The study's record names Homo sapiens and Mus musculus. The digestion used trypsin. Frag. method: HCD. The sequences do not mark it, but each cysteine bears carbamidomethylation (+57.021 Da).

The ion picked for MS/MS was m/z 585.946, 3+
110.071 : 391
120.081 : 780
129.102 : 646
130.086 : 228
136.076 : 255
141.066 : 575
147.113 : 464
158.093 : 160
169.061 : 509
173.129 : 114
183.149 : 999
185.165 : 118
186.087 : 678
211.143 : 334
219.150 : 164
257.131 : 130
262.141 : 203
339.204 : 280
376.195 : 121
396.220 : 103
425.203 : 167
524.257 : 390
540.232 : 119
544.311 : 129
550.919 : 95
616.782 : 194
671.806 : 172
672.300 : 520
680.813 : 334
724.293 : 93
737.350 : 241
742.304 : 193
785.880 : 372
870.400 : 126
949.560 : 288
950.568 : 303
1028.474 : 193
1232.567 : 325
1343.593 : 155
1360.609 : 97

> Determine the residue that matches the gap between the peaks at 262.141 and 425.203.
Here the gap is 163.062, a match for tyrosine (Y) with its residue mass of 163.063.

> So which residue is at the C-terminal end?
Lysine, K.

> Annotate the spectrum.
120.081  F immonium
129.102  y1-H2O
130.086  y1-NH3
136.076  Y immonium
147.113  y1
158.093  a2
169.061  b2-NH3
183.149  internal PI-CO
186.087  b2
211.143  internal PI
262.141  y2
339.204  internal PIQ
396.220  b4
425.203  y3
524.257  y13(3+)
540.232  y4
616.782  y10(2+)
671.806  y11-H2O(2+)
672.300  y11-NH3(2+)
680.813  y11(2+)
724.293  y5-H2O
737.350  y12(2+)
742.304  y5
785.880  y13(2+)
870.400  y6
1028.474  y8
1232.567  y10
1343.593  y11-NH3
1360.609  y11

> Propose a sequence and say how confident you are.
ANPIQGFSAKW[Oxidation]DYDK, probability 0.90